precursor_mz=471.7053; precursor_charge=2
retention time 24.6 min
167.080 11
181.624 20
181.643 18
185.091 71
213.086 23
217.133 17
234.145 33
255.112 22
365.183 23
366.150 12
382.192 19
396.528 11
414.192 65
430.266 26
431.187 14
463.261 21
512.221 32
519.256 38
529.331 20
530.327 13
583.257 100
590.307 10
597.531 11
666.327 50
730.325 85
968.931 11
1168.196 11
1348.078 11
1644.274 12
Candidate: DPFAM[Oxidation]MSK
P(correct): 0.85
Lower-ranked matches: DPFAMM[Oxidation]SK [0.10]
Positional isomers that this scan does not fully resolve.
Formula: C40H63N9O13S2; Monoisotopic mass: 941.3987 Da; Precursor error: -2.8 ppm; Share of listed intensity explained: 70%; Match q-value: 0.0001; Protein match: Protein translocation protein SEC63 (SEC63, P14906); Order not shown by the fragments: S7-K8
Peaks accounted for (best match): 185.091 = a2+, 213.086 = b2+, 234.145 = y2+, 365.183 = y3+, 366.150 = int(FAM[Oxidation]), 382.192 = y7-CH4SO++, 414.192 = y7++, 431.187 = b4+, 512.221 = y4+, 519.256 = y5-CH4SO+, 583.257 = y5+, 666.327 = y6-CH4SO+, 730.325 = y6+

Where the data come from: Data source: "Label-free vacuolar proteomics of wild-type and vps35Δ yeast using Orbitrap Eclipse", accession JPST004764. The sample originates from Saccharomyces cerevisiae. Sample details: strain: BY4741; material: isolated vacuoles; genotype: vps35 deletion; time: stationary phase. The proteins underwent trypsin digestion. Setup: Orbitrap Eclipse, HCD.